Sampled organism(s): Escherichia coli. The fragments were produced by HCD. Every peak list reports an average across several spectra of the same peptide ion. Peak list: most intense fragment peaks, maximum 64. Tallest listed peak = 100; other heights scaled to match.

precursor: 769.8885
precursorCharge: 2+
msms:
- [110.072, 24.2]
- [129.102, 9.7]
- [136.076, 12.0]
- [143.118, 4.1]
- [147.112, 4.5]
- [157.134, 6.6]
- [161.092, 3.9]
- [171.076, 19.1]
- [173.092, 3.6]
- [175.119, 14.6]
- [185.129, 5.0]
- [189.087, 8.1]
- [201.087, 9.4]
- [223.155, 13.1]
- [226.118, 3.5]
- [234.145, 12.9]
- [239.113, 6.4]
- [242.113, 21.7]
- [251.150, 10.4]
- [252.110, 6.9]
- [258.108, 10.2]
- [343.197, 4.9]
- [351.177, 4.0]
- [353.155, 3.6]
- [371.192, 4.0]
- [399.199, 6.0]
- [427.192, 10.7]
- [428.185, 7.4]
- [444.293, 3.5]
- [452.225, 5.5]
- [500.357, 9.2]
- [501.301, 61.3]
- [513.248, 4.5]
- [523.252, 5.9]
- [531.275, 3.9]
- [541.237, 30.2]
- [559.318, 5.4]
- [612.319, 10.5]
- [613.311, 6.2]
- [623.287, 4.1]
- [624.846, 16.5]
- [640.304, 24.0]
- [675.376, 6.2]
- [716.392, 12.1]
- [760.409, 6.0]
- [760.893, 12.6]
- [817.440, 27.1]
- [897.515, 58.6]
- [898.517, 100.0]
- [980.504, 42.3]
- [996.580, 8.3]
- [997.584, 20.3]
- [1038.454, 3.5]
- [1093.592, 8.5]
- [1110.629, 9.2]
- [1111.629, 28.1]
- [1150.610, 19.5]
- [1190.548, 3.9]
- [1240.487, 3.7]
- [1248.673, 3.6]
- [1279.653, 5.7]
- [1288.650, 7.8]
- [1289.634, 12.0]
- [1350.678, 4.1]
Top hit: STAEGLYTSQPGISK
Probability correct: 99%
Close rivals: none found
Mods: none; Formula: C66H107N17O25; Theoretical neutral mass: 1537.7624 Da; Bonds covered: 10 of 14; Protein match: HTH-type transcriptional regulator CysB (cysB, P0A9F3); Residues: 21-35; Residues the ladder does not order: S1-T2, S9-Q10, P11-I13
Annotation:
147.11 → y1
234.15 → y2
501.30 → y5
716.39 → y7
817.44 → y8
980.50 → y9
1093.59 → y10
1150.61 → y11
1279.65 → y12
1350.68 → y13
189.09 → b2
129.10 → y1-H2O
171.08 → b2-H2O
242.11 → b3-H2O
161.09 → a2
258.11 → int(AEG)
371.19 → int(AEGL)
136.08 → imm Y